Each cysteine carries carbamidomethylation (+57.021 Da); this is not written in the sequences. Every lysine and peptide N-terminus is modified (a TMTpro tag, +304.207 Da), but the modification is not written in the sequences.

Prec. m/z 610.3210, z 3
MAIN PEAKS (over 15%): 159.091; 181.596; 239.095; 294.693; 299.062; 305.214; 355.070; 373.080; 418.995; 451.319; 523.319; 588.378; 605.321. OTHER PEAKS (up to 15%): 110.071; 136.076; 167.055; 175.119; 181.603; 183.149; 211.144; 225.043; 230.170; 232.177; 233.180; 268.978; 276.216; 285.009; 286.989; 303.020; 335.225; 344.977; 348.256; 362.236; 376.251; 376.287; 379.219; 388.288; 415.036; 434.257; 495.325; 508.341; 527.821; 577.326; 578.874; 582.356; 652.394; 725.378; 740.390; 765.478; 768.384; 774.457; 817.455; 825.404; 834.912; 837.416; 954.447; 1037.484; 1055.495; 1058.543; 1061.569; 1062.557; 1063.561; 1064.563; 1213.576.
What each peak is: 110.071 (immonium H) | 136.076 (immonium Y) | 159.091 (immonium W) | 294.693 (y2++) | 305.214 (whole tag) | 362.236 (b1) | 379.219 (y3-NH3++) | 451.319 (y1) | 577.326 (a4) | 588.378 (y2) | 605.321 (b4) | 740.390 (a5) | 768.384 (b5) | 774.457 (y3) | 825.404 (b6) | 954.447 (b7) | 1037.484 (b8-H2O) | 1055.495 (b8) | 1061.569 (y6)
ID: GGGEYGETWHK
Assignment confidence: 0.99
Mods: only the fixed ones
Formula: C70[13C]14H123N17[15N]4O24
Error: +0.6 ppm
Backbone bonds with an ion: 8 of 10
Protein's organism: Mus musculus
Neutral mass: 1827.941 Da
Order not shown by the fragments: G2-E4

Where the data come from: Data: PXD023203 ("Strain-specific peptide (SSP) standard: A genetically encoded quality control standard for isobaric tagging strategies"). Species: Mus musculus. Sample conditions: material: liver; mixed channels: liver from 8 mouse strains (129S1/SvImJ, A/J, C57BL/6J, CAST/EiJ, NOD/ShiLtJ, NZO/HlLtJ, PWK/PhJ, WSB/EiJ). Protease for the digest: trypsin. Fragmentation was carried out by HCD, with Orbitrap Eclipse as the instrument.